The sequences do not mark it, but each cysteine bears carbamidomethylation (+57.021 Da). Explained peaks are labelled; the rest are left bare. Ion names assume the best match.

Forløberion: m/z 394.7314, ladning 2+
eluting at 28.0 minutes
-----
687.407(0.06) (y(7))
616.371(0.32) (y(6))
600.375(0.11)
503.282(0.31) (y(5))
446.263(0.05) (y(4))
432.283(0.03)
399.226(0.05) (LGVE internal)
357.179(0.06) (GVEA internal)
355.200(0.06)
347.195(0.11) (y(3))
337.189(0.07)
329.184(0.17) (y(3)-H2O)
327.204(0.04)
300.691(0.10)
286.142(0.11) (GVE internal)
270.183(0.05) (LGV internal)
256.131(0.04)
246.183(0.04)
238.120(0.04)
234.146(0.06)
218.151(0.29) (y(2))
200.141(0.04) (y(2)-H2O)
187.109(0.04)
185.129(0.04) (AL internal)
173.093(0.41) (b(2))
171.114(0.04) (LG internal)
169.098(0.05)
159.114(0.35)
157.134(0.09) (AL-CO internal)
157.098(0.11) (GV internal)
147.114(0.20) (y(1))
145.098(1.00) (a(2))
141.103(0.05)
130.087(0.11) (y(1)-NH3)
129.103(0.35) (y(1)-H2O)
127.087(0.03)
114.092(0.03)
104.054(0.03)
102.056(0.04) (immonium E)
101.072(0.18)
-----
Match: TALGVEAK
Assignment confidence: firm
Close rivals: none
Mods: none; Elemental formula: C34H61N9O12; Share of listed intensity explained: 74%; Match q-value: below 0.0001; Protein: Adenylate kinase (ADK1, Q5A4Q1); Measured neutral mass: 787.448 Da; Residues whose order the peaks leave open: none

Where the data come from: The analysed material came from Candida albicans. enzyme=trypsin. Fragment spectra were generated by HCD and measured on LTQ Orbitrap Elite.